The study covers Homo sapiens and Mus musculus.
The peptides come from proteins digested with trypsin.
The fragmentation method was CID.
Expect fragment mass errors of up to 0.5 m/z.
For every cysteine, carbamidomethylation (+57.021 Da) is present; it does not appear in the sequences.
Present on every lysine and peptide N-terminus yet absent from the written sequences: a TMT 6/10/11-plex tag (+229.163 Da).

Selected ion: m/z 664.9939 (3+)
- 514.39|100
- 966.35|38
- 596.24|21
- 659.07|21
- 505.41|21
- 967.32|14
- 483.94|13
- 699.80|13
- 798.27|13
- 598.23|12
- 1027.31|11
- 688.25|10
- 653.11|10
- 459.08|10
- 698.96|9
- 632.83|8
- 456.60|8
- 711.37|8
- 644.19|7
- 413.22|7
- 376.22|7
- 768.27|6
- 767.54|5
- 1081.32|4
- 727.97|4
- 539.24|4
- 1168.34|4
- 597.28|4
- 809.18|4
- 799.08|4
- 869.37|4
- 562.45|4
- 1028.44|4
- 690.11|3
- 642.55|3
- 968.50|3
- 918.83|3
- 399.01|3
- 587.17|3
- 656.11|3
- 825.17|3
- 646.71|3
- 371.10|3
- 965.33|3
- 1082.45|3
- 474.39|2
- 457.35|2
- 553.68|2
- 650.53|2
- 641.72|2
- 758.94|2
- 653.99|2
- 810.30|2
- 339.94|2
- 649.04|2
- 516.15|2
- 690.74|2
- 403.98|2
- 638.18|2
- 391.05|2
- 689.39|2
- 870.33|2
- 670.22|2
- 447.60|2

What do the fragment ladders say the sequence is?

Precursor: m/z 664.9939; charge: 3+; neutral mass: 1991.960 Da.

y ladder from the C-terminus, baseline water + proton = 19.018:
y1 376.22: +357.20 = K(+229.16)
y2 539.24: +163.02 = Y
y3 596.24: +57.00 = G
y4 711.37: +115.13 = D
y5 798.27: +86.90 = S
y6 869.37: +71.10 = A
y7 966.35: +96.98 = P
y8 1081.32: +114.97 = D
y9 1168.34: +87.02 = S
Spacing between the final y ion and MH+: 824.63 = residues left unassigned

b ladder from the N-terminus, baseline proton = 1.007:
b(n) 459.08: +458.07 = a gap that may be D + N, or Q + T, after taking off the terminal +229.16 (this step gives no order)
b(n) 516.15: +57.07 = G
b(n) 587.17: +71.02 = A
b(n) 688.25: +101.08 = T
b(n) 1027.31: +339.06 = residues left unassigned

Across the two ladders, b 688.25 to the complement of y 1168.34: 137.38 = H

The steps fix {458.07}GATHSDPASDGYK, where a mass stands for residues that they leave open.

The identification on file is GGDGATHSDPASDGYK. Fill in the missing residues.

Gap 458.07 -> [TMT6plex]-GGD (458.233)
Whole peptide: calculated 1991.959 Da, measured 1991.960.

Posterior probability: 99%
Peak labels:
mz,ion
376.22,y1
539.24,y2
596.24,y3
711.37,y4
798.27,y5
869.37,y6
966.35,y7
483.94,y7++
1081.32,y8
1168.34,y9
653.11,y10++
459.08,b3
516.15,b4
587.17,b5
688.25,b6
456.60,b8++
1027.31,b9
514.39,b9++
598.23,b11++
641.72,b12++
699.80,b13++
809.18,b15++
659.07,parent-H2O+++
597.28,y3 iso1
689.39,b6 iso1
799.08,y5 iso1
870.33,y6 iso1
967.32,y7 iso1
1028.44,b9 iso1
1082.45,y8 iso1